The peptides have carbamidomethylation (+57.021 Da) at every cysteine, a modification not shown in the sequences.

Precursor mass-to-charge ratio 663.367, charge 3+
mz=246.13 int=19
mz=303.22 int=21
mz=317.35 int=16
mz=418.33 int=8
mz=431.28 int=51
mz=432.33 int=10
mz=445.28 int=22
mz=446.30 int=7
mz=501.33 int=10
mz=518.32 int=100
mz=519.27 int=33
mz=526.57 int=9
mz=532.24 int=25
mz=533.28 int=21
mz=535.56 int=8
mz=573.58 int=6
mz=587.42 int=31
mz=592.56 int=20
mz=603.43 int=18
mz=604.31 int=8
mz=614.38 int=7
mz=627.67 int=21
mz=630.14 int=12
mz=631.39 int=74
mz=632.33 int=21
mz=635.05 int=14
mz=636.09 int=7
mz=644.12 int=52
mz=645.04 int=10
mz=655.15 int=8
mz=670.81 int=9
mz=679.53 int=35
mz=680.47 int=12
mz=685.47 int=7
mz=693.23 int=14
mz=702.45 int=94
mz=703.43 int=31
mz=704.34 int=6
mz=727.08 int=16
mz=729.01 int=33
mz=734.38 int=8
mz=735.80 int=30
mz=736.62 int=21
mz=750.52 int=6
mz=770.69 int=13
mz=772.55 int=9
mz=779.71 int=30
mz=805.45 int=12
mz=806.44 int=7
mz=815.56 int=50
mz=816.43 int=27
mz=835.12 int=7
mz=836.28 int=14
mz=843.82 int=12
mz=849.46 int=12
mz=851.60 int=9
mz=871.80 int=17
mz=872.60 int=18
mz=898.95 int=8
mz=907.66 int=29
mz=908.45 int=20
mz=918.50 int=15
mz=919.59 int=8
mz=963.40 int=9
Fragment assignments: 303.22 -> y2; 431.28 -> y3; 518.32 -> y4; 631.39 -> y5; 702.45 -> y6; 815.56 -> y7; 750.52 -> b6; 849.46 -> b7; 644.12 -> b11^2; 679.53 -> b12^2; 735.80 -> b13^2; 779.71 -> b14^2; 843.82 -> b15^2; 907.66 -> b16^2; 501.33 -> y4-NH3; 614.38 -> y5-NH3; 685.47 -> y6-NH3; 635.05 -> b11-H2O^2; 727.08 -> b13-H2O^2; 770.69 -> b14-H2O^2; 587.42 -> b10^2 or b5; 432.33 -> y3+i; 519.27 -> y4+i; 632.33 -> y5+i; 703.43 -> y6+i; 816.43 -> y7+i
Sequence: EKLDTYVNPLIAISQQR
Confidence in the match: 99%
Could also be: none in contention
PTMs: none; Molecular formula: C88H146N24O28; Backbone bonds with an ion: 9 of 16; Precursor neutral mass: 1987.079 Da

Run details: Organism: Cutibacterium granulosum DSM 20700. Enzyme: trypsin. Run on Orbitrap Fusion Lumos, fragmented with CID. MS2 resolution: low (0.5 m/z tolerance).